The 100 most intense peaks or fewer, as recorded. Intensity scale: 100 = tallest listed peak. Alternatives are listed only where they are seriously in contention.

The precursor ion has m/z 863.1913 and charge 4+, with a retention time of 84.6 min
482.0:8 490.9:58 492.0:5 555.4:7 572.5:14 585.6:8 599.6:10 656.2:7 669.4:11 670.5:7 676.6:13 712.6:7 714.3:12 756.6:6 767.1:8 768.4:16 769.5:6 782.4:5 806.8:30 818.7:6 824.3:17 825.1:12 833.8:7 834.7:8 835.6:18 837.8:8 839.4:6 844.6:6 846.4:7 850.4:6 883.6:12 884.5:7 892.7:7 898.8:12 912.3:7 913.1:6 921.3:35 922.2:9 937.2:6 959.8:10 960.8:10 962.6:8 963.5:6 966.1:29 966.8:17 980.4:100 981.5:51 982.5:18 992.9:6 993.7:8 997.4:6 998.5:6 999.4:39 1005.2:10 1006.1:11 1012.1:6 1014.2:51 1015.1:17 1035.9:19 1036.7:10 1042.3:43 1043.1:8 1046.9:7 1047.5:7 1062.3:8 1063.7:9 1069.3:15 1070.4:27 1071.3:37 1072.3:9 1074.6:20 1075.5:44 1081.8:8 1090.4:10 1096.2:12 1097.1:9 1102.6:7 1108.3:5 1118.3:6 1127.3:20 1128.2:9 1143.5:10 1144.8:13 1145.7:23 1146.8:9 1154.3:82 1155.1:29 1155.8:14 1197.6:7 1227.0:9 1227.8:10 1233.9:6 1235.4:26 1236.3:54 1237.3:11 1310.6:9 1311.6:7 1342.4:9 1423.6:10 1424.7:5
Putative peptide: LNVEVSDVKNVIIWGNHSSSQYPDVNHATVK, firm
Calculated mass: 3448.7375 Da; From protein: Malate dehydrogenase (KIW84_063608, A0A9D5A7Y5); Protein positions: 172-202; Order not fixed by the main ion series: L1-V3, E4-D7, V8-K9, N10-V11, G15-N16, H17-S20, P23-D24, N26-K31
Fragment ions: y6 = 669.4; y7 +V = 768.4; y9 +PD = 980.4; y9^2 = 490.9; y10 +Y = 1143.5; y10^2 = 572.5; y15^2 = 835.6; y17^2 +GN = 921.3; y18^2 +W = 1014.2; y18^3 = 676.6; y20^2 +II = 1127.3; y22^2 +NV = 1233.9; y24^3 +VK = 898.8; y28^3 = 1042.3; b11 = 1197.6; b11^2 = 599.6; b12 +I = 1310.6; b13 +I = 1423.6; b13^2 = 712.6; b20^2 = 1090.4; b21^2 +Q = 1154.3; b8-NH3 = 839.4; b15-H2O^2 = 825.1; y8 or y16-H2O^2 = 883.6; y26^3 or b26^3 = 966.1; y7 M+1 = 769.5; y9 M+1 = 981.5; b12 M+1 = 1311.6; b13 M+1 = 1424.7

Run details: Species: Lathyrus oleraceus. Experimental condition: strain: k-3358 (low responsive); material: root; treatment: non-inoculated control; time: 4 weeks growth; medium: non-sterile soil. Proteolysis: trypsin. MS/MS on LTQ Orbitrap, fragmentation by CID. Fragment masses are of low resolution, good to about 0.5 m/z.